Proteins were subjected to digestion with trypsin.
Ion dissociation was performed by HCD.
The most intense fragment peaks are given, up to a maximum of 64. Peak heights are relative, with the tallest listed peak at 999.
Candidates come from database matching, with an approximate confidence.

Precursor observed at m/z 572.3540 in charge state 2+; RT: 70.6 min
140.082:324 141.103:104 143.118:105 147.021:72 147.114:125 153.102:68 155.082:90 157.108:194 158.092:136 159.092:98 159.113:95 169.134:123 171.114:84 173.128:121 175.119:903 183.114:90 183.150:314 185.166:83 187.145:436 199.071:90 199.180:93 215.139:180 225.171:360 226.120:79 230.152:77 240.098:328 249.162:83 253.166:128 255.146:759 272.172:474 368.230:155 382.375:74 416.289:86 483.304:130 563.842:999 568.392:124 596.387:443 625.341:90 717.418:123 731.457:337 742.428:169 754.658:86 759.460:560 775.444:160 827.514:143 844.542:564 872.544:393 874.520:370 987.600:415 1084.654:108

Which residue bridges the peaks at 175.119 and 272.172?
Peak-to-peak difference 97.053; matches proline (P), residue mass 97.053.

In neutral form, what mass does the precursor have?
In daltons, 1142.693, from (m/z − 1.00728) × 2.

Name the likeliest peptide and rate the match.
RLVNLYLPR (99%)

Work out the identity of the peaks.
| m/z | ion |
|---|---|
| 175.119 | y1 |
| 272.172 | y2 |
| 775.444 | y6 |
| 874.520 | y7 |
| 987.600 | y8 |
| 483.304 | b4 |
| 596.387 | b5 |
| 759.460 | b6 |
| 872.544 | b7 |
| 157.108 | y1-18 |
| 158.092 | y1-17 |
| 255.146 | y2-17 |
| 368.230 | y3-17 |
| 253.166 | b2-17 |
| 742.428 | b6-17 |
| 568.392 | a5 |
| 731.457 | a6 |
| 844.542 | a7 |
| 563.842 | parent-17^2 |

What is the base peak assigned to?
m/z 563.842 is labelled parent-17^2, which refers to the whole peptide after loss of ammonia.